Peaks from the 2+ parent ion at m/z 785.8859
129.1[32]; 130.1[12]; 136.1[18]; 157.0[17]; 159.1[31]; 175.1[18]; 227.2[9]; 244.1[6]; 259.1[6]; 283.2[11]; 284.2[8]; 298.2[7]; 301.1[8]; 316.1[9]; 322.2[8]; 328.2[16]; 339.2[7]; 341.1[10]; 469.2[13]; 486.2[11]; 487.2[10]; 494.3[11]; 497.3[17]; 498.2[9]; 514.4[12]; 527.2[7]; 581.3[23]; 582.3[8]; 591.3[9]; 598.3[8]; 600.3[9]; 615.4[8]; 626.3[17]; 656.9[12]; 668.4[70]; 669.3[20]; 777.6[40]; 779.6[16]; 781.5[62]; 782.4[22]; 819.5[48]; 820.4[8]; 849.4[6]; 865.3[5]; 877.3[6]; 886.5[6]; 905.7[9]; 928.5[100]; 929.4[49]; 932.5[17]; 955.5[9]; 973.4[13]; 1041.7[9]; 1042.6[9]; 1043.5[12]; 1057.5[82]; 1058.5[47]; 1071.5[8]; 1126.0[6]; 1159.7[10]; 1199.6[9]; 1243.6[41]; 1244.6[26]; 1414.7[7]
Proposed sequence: GVGNWEFISSATFR
How sure: almost certain, 99%
Calculated monoisotopic mass: 1569.7576 Da; Error: -0.2 ppm; Share of listed intensity explained: 64%; Backbone bonds with an ion: 10 of 13; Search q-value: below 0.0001
Ion assignments: y1+ +R at 175.1 | y2+ +F at 322.2 | y4+ +AT at 494.3 | y5+ +S at 581.3 | y6+ +S at 668.4 | y7+ +I at 781.5 | y8+ +F at 928.5 | y9+ +E at 1057.5 | y10+ +W at 1243.6 | y12+ +GN at 1414.7 | b4+ at 328.2 | b5+ +W at 514.4 | b5-NH3+ at 497.3 | b6-NH3+ at 626.3 | b8-NH3+ at 886.5 | b9-NH3+ at 973.4 | a2+ at 129.1 | a5+ at 486.2 | a6+ at 615.4 | imm W at 159.1 | y5+ isotope at 582.3 | y6+ isotope at 669.3 | y7+ isotope at 782.4 | y8+ isotope at 929.4 | y9+ isotope at 1058.5 | y10+ isotope at 1244.6

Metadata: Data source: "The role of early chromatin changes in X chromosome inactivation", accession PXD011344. Sample organism: Mus musculus. Experimental condition: strain: TX1072 female embryonic stem cell line or derived clone; material: embryonic stem cell nuclear extract; extract: anti-FLAG immunoprecipitation, on-bead digest. Protease: trypsin. Spectra were recorded on Orbitrap Fusion using HCD fragmentation. Fragment masses are of low resolution, good to about 0.5 m/z.